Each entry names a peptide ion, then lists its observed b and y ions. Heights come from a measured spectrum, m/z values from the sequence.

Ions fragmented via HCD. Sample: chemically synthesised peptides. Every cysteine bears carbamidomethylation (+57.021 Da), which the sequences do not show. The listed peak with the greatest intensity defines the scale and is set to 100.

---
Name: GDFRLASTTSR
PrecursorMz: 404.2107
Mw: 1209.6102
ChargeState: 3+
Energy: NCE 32
productMz: [747.378, 735.400, 660.346, 622.315, 589.309, 577.302, 551.278, 519.788, 476.225, 464.246, 446.254, 363.199, 330.677, 320.124, 295.158, 262.151, 238.616, 232.627, 182.103, 175.119, 173.056]
intensity: [7, 11, 20, 17, 18, 5, 82, 100, 58, 58, 16, 95, 3, 3, 2, 48, 9, 3, 2, 51, 37]
ion: ["b7", "y7", "b6", "y6", "b5", "y10^2", "y5", "y9^2", "b4", "y4", "y8^2", "y3", "b6^2", "b3", "b5^2", "y2", "b4^2", "y4^2", "y3^2", "y1", "b2"]

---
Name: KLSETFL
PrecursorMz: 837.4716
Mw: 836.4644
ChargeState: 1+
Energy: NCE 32
productMz: [709.377, 706.377, 596.293, 559.309, 509.261, 458.261, 380.218, 329.218, 279.170, 242.186, 132.102]
intensity: [7, 100, 10, 79, 4, 67, 27, 45, 62, 36, 2]
ion: ["y6", "b6", "y5", "b5", "y4", "b4", "y3", "b3", "y2", "b2", "y1"]

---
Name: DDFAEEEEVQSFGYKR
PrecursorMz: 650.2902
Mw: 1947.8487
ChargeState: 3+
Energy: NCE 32
productMz: [1371.654, 1242.611, 1113.569, 984.526, 885.458, 859.905, 786.370, 757.399, 750.852, 686.331, 670.367, 621.809, 557.288, 523.299, 492.767, 449.167, 443.233, 379.203, 378.130, 303.214, 231.061, 175.119]
intensity: [12, 16, 31, 56, 92, 53, 82, 93, 100, 58, 28, 39, 20, 48, 12, 10, 16, 9, 60, 8, 65, 56]
ion: ["y11", "y10", "y9", "y8", "y7", "y14^2", "y13^2", "y6", "y12^2", "y11^2", "y5", "y10^2", "y9^2", "y4", "y8^2", "b4", "y7^2", "y6^2", "b3", "y2", "b2", "y1"]

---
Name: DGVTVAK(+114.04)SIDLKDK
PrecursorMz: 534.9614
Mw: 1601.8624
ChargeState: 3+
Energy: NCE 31
productMz: [1131.637, 1060.600, 985.531, 818.462, 744.425, 731.430, 715.914, 671.372, 666.380, 618.346, 615.856, 566.322, 530.803, 503.319, 472.240, 409.735, 390.235, 373.172, 272.124, 262.140, 252.163, 173.056, 147.113]
intensity: [12, 6, 2, 23, 3, 6, 9, 3, 100, 14, 31, 56, 14, 11, 2, 2, 5, 6, 14, 9, 1, 10, 5]
ion: ["y9", "y8", "b9", "y7", "y13^2", "y6", "y12^2", "b12^2", "y11^2", "y5", "y10^2", "y9^2", "y8^2", "y4", "b5", "y7^2", "y3", "b4", "b3", "y2", "y4^2", "b2", "y1"]

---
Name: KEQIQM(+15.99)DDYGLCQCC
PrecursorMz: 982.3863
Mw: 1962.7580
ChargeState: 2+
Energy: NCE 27
productMz: [1785.724, 1625.693, 1497.635, 1465.485, 1337.604, 1224.520, 1190.391, 1167.499, 1075.364, 1004.435, 960.337, 893.366, 889.408, 813.350, 797.274, 774.381, 749.321, 740.252, 669.306, 627.346, 627.168, 612.764, 499.287, 467.138, 386.203, 339.079, 258.145, 179.048]
intensity: [1, 19, 19, 4, 46, 16, 3, 24, 1, 17, 9, 16, 9, 4, 17, 7, 4, 6, 5, 10, 45, 4, 19, 30, 6, 100, 3, 31]
ion: ["b14", "b13", "b12", "y11", "b11", "b10", "y9", "b9", "y8", "b8", "y7", "b14^2", "b7", "b13^2", "y6", "b6", "b12^2", "y5", "b11^2", "b5", "y4", "b10^2", "b4", "y3", "b3", "y2", "b2", "y1"]